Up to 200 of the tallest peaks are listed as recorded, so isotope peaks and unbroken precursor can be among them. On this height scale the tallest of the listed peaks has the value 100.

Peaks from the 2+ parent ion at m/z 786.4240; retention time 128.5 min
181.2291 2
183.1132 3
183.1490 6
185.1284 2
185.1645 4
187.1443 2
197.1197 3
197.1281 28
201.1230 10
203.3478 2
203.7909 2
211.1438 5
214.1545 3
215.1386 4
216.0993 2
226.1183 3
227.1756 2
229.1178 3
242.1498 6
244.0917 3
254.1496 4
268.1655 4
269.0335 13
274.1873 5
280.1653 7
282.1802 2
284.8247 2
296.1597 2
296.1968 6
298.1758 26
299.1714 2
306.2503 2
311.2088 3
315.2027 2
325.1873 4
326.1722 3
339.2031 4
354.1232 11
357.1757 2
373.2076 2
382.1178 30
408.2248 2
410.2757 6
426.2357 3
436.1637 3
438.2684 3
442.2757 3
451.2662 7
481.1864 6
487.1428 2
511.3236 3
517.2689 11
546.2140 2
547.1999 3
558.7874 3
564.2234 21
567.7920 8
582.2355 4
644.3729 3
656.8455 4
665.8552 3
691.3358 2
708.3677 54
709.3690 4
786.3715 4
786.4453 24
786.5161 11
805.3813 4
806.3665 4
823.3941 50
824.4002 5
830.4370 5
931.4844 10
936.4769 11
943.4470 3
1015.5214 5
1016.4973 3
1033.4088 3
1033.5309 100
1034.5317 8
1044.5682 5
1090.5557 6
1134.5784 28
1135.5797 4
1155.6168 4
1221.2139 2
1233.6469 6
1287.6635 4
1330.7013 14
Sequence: AGLPVTPIN(deam)GAEYLR - 0.99
Elemental formula: C71H114N18O22 | Bond coverage: 8 of 14 | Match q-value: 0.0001
Annotation:
183.1132 → int(VT-H2O)
183.1490 → int(LP-CO)
197.1281 → int(PV)
201.1230 → int(VT)
211.1438 → int(LP)
214.1545 → a3
229.1178 → int(IN(deam))
242.1498 → b3
244.0917 → int(N(deam)GA)
268.1655 → int(GLP)
280.1653 → int(PVT-H2O)
298.1758 → int(PVT)
311.2088 → a4
326.1722 → int(PIN(deam))
339.2031 → b4
357.1757 → int(IN(deam)GA)
410.2757 → a5
438.2684 → b5
451.2662 → y3
517.2689 → y9^2+
558.7874 → y10-H2O^2+
567.7920 → y10^2+
656.8455 → y12-H2O^2+
665.8552 → y12^2+
691.3358 → y6-NH3
708.3677 → y6
709.3690 → y6 M+1
805.3813 → y7-H2O
806.3665 → y7-NH3
823.3941 → y7
824.4002 → y7 M+1
936.4769 → y8
1015.5214 → y9-H2O
1016.4973 → y9-NH3
1033.5309 → y9
1034.5317 → y9 M+1
1134.5784 → y10
1135.5797 → y10 M+1
1233.6469 → y11
1330.7013 → y12

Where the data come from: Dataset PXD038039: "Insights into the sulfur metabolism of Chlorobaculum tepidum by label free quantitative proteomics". The sample material stems from Chlorobaculum tepidum TLS. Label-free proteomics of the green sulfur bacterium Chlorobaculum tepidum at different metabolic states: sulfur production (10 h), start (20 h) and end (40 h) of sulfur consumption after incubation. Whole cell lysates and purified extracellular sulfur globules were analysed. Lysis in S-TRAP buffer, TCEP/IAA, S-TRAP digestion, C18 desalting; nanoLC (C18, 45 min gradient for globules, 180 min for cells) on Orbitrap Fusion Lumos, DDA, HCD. Conditions of this sample: material: whole cell lysate; time: 20 hours post incubation. Enzymatic digestion was performed using trypsin. MS2 fragmentation method: HCD.